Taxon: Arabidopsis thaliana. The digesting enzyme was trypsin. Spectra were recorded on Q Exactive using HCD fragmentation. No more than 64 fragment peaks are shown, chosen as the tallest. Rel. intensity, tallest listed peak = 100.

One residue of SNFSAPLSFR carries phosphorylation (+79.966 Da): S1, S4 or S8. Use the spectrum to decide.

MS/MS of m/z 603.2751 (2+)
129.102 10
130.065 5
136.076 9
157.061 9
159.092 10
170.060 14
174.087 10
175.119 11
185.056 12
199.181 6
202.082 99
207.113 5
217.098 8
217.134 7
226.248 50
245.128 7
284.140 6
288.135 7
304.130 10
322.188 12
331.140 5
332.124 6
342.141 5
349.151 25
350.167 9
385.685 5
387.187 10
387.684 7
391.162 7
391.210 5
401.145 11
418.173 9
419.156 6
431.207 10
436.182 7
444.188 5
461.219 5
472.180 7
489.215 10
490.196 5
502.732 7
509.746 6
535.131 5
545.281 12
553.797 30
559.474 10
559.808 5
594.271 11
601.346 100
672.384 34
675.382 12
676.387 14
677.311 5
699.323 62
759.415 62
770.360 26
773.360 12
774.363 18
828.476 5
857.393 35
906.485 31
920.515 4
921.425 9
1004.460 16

ion(s): y5^2 at 350.167, y5 at 699.323 and y6 at 770.360 | fits: S8 | does not fit: S4. b2 at 202.082, y5 at 699.323 and y7 at 857.393 can be explained by S8 but not by S1. SNFSAPLS[+79.9663]FR, with S8 as the site.

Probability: 99%
Assignments:
y5-H3PO4	601.346
b2	202.082
y5	699.323
y7-H3PO4	759.415
y7	857.393
y6-H3PO4	672.384
y8-H3PO4	906.485
y6	770.360
b3	349.151
y8	1004.460
b2-NH3	185.056
y2	322.188
p-H2O^2	594.271
y1	175.119
a2	174.087
b4-H2O	418.173
y5^2	350.167
y8^2	502.732
b4	436.182
b4-NH3	419.156
b3-NH3	332.124
y6^2	385.685
b3-H2O	331.140
y3-H3PO4	391.210
b5-NH3	490.196